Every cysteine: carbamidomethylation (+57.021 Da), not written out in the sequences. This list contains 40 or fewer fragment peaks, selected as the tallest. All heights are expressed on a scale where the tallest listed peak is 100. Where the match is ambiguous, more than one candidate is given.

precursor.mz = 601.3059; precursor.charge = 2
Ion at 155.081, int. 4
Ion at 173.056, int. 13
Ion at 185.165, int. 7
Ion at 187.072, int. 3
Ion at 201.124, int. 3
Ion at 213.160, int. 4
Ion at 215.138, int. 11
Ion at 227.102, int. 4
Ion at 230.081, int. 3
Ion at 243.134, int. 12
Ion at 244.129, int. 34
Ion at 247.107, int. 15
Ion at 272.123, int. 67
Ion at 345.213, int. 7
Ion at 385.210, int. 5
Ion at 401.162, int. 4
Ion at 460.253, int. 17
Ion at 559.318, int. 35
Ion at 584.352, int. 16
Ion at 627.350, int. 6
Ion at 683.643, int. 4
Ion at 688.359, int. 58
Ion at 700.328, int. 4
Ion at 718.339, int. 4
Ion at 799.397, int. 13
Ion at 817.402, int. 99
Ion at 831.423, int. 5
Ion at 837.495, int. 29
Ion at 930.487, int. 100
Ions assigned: 460.25 [y4], 559.32 [y5], 688.36 [y6], 817.40 [y7], 930.49 [y8], 173.06 [b2], 272.12 [b3], 385.21 [b4], 799.40 [y7-H2O], 244.13 [a3], 185.17 [internal VI-CO], 187.07 [internal GE], 213.16 [internal VI], 215.14 [internal IE-CO], 243.13 [internal IE]
First choice: DGVIEEVRGEV (confidence 99%)
Modified residues: none; Chemical formula: C50H84N14O20; Error: -1.2 ppm; Explained intensity: 82%; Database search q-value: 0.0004; Observed mass: 1200.597 Da; Stretches of unproven order: D1-G2, R8-V11

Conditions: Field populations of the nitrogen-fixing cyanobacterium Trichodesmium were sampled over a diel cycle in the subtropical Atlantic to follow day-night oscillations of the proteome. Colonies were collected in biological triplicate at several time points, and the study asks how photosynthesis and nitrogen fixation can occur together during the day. Hand-picked colonies rinsed in filtered seawater, collected on 0.2 µm filters and flash frozen; SDS protein extraction, tube-gel trypsin digestion; 4 h C18 nanoLC gradient on a Q Exactive HF, MS1 m/z 380-1280, data-dependent acquisition. Sample conditions: organism: Trichodesmium; material: colonies of mixed morphology; setting: open ocean surface, subtropical Atlantic; extract: SDS protein extract, tryptic digest. Enzyme: trypsin. MS used: Q Exactive HF.